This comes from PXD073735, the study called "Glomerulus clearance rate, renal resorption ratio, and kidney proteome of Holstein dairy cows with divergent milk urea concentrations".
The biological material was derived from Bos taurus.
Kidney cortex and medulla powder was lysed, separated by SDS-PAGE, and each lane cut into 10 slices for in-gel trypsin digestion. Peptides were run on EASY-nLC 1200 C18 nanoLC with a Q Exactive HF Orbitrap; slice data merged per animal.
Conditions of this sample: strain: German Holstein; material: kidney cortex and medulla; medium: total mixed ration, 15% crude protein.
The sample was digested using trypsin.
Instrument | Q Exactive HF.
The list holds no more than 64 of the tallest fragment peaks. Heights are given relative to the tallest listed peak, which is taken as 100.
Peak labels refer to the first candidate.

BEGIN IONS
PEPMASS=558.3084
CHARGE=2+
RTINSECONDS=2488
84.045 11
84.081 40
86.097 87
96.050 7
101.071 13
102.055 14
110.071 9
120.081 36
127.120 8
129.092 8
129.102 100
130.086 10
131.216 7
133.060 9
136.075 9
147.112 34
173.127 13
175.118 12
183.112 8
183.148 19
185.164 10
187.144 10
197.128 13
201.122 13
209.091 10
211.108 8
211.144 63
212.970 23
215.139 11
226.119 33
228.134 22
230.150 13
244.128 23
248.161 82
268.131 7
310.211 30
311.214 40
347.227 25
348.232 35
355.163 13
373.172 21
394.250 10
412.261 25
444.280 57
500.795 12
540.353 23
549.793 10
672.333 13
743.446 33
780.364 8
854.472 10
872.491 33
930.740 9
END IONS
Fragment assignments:
* 147.112 = y1+
* 248.161 = y2+
* 347.227 = y3+
* 444.280 = y4+
* 743.446 = y6+
* 872.491 = y7+
* 500.795 = y8++
* 244.128 = b2+
* 373.172 = b3+
* 672.333 = b5+
* 129.102 = y1-H2O+
* 130.086 = y1-NH3+
* 230.150 = y2-H2O+
* 854.472 = y7-H2O+
* 226.119 = b2-H2O+
* 355.163 = b3-H2O+
* 549.793 = p-NH3++
* 173.127 = internal VT-CO
* 183.112 = internal VT-H2O
* 183.148 = internal LP-CO
* 197.128 = internal PV
* 201.122 = internal VT
* 211.144 = internal LP
* 310.211 = internal LPV
* 84.045 = Imm-E-H2O
* 84.081 = Imm-K-NH3
* 86.097 = Imm-L/I
* 102.055 = Imm-E
First choice: DKEWLPVTK
Certainty: very strong
PTMs: none
Molecular formula: C52H82N12O15
Calculated monoisotopic mass: 1114.6023 Da
Precursor mass error: -0.0 ppm
Explained intensity: 69%
Backbone bonds with an ion: 7 of 8
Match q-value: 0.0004
Termini: one end was not made by the enzyme